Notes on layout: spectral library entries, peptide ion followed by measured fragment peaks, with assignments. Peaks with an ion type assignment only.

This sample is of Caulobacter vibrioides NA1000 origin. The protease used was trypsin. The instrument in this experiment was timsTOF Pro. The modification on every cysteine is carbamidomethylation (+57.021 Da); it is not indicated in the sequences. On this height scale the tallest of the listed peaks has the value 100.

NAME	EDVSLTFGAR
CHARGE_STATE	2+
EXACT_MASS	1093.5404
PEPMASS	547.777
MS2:
227.07	5 <b2-H2O>
245.08	4 <b2>
302.13	3 <internal DVS>
303.18	8 <y3>
367.70	2 <y7-NH3++>
413.17	8 <b4-H2O>
431.18	4 <b4>
450.25	33 <y4>
526.25	5 <b5-H2O>
551.30	79 <y5>
646.36	3 <y6-H2O>
664.38	30 <y6>
733.40	12 <y7-H2O>
751.41	100 <y7>
850.48	21 <y8>
965.51	6 <y9>
END
Confidence: 99%

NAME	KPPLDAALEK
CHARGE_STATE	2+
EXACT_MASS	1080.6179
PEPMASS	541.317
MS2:
208.14	8 <b2-H2O>
209.13	5 <b2-NH3>
226.16	4 <b2>
385.21	6 <internal AALE>
389.24	4 <y3>
460.28	5 <y4>
532.30	8 <precursor-H2O++>
551.31	4 <b5>
646.34	10 <y6>
789.46	4 <b8-NH3>
806.48	5 <b8>
856.48	22 <y8>
953.53	100 <y9>
1081.62	64 <precursor>
END
Confidence: 99%

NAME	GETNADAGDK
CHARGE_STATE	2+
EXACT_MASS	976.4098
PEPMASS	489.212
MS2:
244.13	9 <y2-H2O>
287.13	10 <internal TNA>
319.16	37 <y3>
385.13	11 <b4-NH3>
390.20	33 <y4>
487.22	6 <y5-H2O>
505.23	45 <y5>
576.27	100 <y6>
690.30	42 <y7>
791.35	46 <y8>
END
Confidence: 99%

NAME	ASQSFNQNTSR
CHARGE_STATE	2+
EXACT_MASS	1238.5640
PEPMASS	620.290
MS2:
269.12	9 <b3-H2O>
356.16	10 <b4-H2O>
374.17	6 <b4>
460.21	6 <y4-NH3>
477.24	18 <y4>
503.22	8 <b5-H2O>
588.27	15 <y5-NH3>
605.30	29 <y5>
611.29	9 <precursor-H2O++>
611.78	26 <precursor-NH3++>
617.27	7 <b6-H2O>
701.33	7 <y6-H2O>
702.32	10 <y6-NH3>
719.34	100 <y6>
849.38	9 <y7-NH3>
866.41	55 <y7>
877.38	6 <b8>
936.42	11 <y8-NH3>
953.44	86 <y8>
1063.49	41 <y9-H2O>
1081.50	34 <y9>
1151.52	9 <y10-NH3>
1239.57	26 <precursor>
END
Confidence: 99%

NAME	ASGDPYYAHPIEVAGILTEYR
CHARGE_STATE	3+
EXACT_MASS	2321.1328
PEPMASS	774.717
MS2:
260.09	5 <internal SGD>
331.12	13 <b4>
338.18	3 <y2>
340.19	3 <internal PIE>
388.72	2 <y6-H2O++>
389.21	1 <y6-NH3++>
511.29	2 <y9++>
568.27	19 <y4>
591.25	5 <b6>
632.28	5 <internal PYYAH>
651.30	3 <b12++>
681.36	21 <y5>
736.34	2 <b14++>
784.92	3 <y14++>
794.45	3 <y6>
851.46	14 <y7>
866.47	4 <y15++>
877.93	3 <b17++>
922.49	4 <y8>
947.99	2 <y16++>
1021.57	2 <y9>
1054.03	2 <y18++>
1117.56	2 <y20-NH3++>
1360.76	7 <y12>
1400.65	5 <b13>
1528.71	9 <b15>
1731.91	8 <y15>
1992.02	100 <y17>
2164.07	29 <y19>
2251.12	9 <y20>
2322.15	20 <precursor>
END
Confidence: 99%

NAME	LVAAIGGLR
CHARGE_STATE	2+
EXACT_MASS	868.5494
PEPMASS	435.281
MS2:
213.16	3 <b2>
284.19	9 <b3>
299.17	2 <internal AIGG>
313.19	1 <internal AAIG>
345.23	2 <y3>
402.25	27 <y4>
426.28	2 <precursor-H2O++>
498.31	6 <y5-NH3>
515.33	54 <y5>
586.37	23 <y6>
640.38	2 <y7-NH3>
657.40	100 <y7>
756.48	15 <y8>
END
Confidence: 99%